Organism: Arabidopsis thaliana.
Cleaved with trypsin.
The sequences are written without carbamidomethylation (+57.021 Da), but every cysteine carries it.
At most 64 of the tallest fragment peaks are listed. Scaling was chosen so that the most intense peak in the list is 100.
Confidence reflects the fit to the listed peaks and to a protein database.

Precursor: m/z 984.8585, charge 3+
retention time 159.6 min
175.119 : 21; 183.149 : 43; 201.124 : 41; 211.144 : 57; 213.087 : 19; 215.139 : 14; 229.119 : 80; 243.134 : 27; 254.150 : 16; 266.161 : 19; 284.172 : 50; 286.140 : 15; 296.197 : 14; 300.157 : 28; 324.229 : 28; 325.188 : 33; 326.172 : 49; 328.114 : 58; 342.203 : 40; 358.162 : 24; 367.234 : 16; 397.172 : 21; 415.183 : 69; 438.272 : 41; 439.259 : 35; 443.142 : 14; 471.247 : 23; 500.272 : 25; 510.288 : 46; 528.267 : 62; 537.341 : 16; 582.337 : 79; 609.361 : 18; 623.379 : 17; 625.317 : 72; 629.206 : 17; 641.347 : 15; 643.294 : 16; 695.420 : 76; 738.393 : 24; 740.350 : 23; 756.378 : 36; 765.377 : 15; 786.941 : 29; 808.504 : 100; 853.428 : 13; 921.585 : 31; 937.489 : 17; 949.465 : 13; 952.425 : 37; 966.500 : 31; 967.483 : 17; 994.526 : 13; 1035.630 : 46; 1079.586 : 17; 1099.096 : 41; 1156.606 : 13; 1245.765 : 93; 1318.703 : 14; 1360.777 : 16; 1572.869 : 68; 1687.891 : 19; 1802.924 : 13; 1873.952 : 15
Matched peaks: y2 +HK 284.172 | y5 +ANI 582.337 | y6 +I 695.420 | y7 +I 808.504 | y8 +I 921.585 | y9 +N 1035.630 | y11 +PL 1245.765 | y11++ 623.379 | y12 +D 1360.777 | y14 +PD 1572.869 | y14++ 786.941 | y15 +D 1687.891 | y16 +D 1802.924 | y17 +A 1873.952 | y17++ 937.489 | y20++ +PLL 1099.096 | y21++ +D 1156.606 | b2 +ID 229.119 | b3 +L 342.203 | b4 +E 471.247 | b5 +G 528.267 | b6 +L 641.347 | b7 +D 756.378 | b8 +P 853.428 | b9 +L 966.500 | b10 +L 1079.586 | y2-H2O 266.161 | a2 201.124 | a5 500.272 | internal PL-CO 183.149 | internal PL 211.144 | internal DP 213.087 | internal LE-CO 215.139 | internal LE 243.134 | internal GLD 286.140 | internal LEG 300.157 | internal PLL 324.229 | internal PLN 325.188 | internal LDP 326.172 | internal DDP 328.114 | internal DLE 358.162 | internal DLEG 415.183 | internal PLNI 438.272 | internal DDPD 443.142 | internal PLLAD 510.288 | internal PLLADD 625.317
Top hit: IDLEGLDPLLADDPDDPLNIIIANIHK [0.99]
Modifications: none | Error: +1.5 ppm | Neutral mass: 2951.554 Da | Order taken from the database: I1-D2, P14-D15, P17-L18, A23-I25, H26-K27